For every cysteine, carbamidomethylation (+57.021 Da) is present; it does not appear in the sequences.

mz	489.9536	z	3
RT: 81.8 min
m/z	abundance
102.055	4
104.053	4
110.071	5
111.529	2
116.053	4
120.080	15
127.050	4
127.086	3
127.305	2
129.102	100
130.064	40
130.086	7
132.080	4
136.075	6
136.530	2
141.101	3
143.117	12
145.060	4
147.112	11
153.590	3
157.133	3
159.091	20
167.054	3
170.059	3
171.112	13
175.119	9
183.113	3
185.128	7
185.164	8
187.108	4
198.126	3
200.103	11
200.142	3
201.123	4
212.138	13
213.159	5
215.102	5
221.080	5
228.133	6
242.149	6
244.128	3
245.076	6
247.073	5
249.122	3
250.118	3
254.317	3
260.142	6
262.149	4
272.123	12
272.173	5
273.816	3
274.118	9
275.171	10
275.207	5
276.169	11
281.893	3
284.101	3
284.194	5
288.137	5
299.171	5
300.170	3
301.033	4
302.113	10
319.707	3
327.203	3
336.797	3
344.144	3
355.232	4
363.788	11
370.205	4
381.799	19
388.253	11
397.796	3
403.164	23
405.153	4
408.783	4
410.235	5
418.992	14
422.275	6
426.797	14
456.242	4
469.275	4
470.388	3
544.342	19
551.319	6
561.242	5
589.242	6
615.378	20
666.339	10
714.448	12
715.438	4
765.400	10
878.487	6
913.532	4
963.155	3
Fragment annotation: 147.11 (y1 +K) | 275.17 (y3 +GA) | 388.25 (y4 +L) | 544.34 (y6 +GV) | 615.38 (y7 +A) | 714.45 (y8 +V) | 913.53 (y10 +AQ) | 272.12 (b3 +GDV) | 456.24 (b5 +LA) | 129.10 (y1-H2O) | 130.09 (y1-NH3) | 201.12 (y2-NH3) | 145.06 (a2) | 244.13 (a3)
Leading candidate: GDVLAVAQVAGVLGAK [almost certain, 99%]
Theoretical neutral mass: 1466.8457 Da | Error: -4.6 ppm | Cleavages seen: 9 of 15 | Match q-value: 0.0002 | From protein: Cyclic pyranopterin monophosphate synthase (moaC, A0A0K2GAF4) | Observed mass: 1466.839 Da

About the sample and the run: The sample was obtained from Nitrospira moscoviensis. Experimental condition: run type: fraction series; strain: M-1; genome: NZ_CP011801.1; material: cells; medium: NOB mineral salts medium with nitrite; setting: membrane bioreactor, steady state; extract: soluble protein fraction, high pH reversed-phase fractionated; fraction: high pH fraction 6. Digested with trypsin. Instrument = Q Exactive.